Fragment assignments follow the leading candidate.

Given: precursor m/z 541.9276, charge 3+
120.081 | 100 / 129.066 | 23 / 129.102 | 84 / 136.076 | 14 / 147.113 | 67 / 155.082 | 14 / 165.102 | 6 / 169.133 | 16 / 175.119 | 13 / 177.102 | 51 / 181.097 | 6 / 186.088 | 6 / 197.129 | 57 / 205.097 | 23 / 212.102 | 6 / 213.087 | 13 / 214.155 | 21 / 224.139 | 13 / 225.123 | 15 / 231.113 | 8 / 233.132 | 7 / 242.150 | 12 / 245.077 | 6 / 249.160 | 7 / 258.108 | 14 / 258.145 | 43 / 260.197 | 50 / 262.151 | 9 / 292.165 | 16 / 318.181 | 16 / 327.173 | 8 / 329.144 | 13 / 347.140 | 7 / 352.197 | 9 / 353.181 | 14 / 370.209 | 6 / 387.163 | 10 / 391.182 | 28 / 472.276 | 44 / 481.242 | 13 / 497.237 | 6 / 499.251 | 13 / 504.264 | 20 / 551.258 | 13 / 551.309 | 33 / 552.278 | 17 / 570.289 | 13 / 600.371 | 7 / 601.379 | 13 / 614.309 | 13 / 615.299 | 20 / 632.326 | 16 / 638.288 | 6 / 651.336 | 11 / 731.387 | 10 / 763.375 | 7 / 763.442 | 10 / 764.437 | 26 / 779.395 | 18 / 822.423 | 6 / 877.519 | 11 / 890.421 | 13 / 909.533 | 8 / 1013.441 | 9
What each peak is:
mz,ion
147.113,y1 +K
391.182,y3 +DE
504.264,y4 +I
632.326,y5 +Q
779.395,y6 +F
242.150,b2 +QI
370.209,b3 +Q
499.251,b4 +E
570.289,b5 +A
129.102,y1-H2O
258.145,y2-H2O
614.309,y5-H2O
615.299,y5-NH3
890.421,y7-NH3
224.139,b2-H2O
225.123,b2-NH3
352.197,b3-H2O
353.181,b3-NH3
481.242,b4-H2O
552.278,b5-H2O
214.155,a2
245.077,internal DE
258.108,internal QE
329.144,internal QEA
347.140,internal AM(ox)Q
120.081,immonium F
Match: QIQEAM(ox)QFQIDEK
Conf.: secure, 99%
Modified residues: oxidation on M6
Precursor error: -0.0 ppm
Matched intensity: 50%
Cleavages seen: 9 of 12
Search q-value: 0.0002
From protein: Plasminogen activator inhibitor 1 (SERPINE1, A0A8C0SB04)
Stretches of unproven order: Q1-I2, M6-Q7, D11-E12

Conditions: Species of origin: Canis lupus familiaris. Sample conditions: strain: adipose-derived mesenchymal stem cells; material: secretome (conditioned culture medium); health: healthy donor; medium: serum-free DMEM low glucose, 48 h; extract: TCA/deoxycholate protein precipitation, trypsin digest. The proteins had been digested by trypsin. MS used: Q Exactive Plus.